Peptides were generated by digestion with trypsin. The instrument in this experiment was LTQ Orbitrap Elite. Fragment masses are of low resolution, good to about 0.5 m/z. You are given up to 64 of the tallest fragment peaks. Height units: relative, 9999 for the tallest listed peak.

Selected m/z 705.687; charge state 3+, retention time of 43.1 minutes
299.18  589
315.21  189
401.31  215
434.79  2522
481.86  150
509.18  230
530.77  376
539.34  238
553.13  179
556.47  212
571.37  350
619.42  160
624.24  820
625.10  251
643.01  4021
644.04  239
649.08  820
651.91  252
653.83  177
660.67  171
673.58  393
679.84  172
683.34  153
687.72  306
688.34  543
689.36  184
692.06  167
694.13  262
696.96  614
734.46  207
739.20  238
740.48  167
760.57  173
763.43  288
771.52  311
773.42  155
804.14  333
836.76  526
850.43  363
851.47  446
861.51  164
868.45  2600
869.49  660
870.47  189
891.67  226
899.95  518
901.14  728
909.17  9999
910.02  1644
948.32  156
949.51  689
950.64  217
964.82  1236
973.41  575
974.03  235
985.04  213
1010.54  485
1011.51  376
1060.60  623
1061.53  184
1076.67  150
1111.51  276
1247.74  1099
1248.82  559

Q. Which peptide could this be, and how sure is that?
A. {"AVQPLSHPSGSGEPEAQQPAK": "99%"}

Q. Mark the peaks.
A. 771.52 = y7 | 868.45 = y8 | 434.79 = y8++ | 804.14 = y16++ | 909.17 = y18++ | 649.08 = y19+++ | 299.18 = b3 | 509.18 = b5 | 1247.74 = b13 | 901.14 = b18++ | 949.51 = b19++ | 985.04 = b20++ | 850.43 = y8-H2O | 964.82 = y19-NH3++ | 624.24 = b13++ or y6-H2O | 643.01 = y13++ or y19-H2O+++ | 869.49 = y8 isotope | 1248.82 = b13 isotope

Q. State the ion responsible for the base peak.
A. The peak at m/z 909.17 comes from y18++, that is, the last 18 residues (PLSHPSGSGEPEAQQPAK), charge 2+.

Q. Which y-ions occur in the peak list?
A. y7, y8, y16, y18 and y19.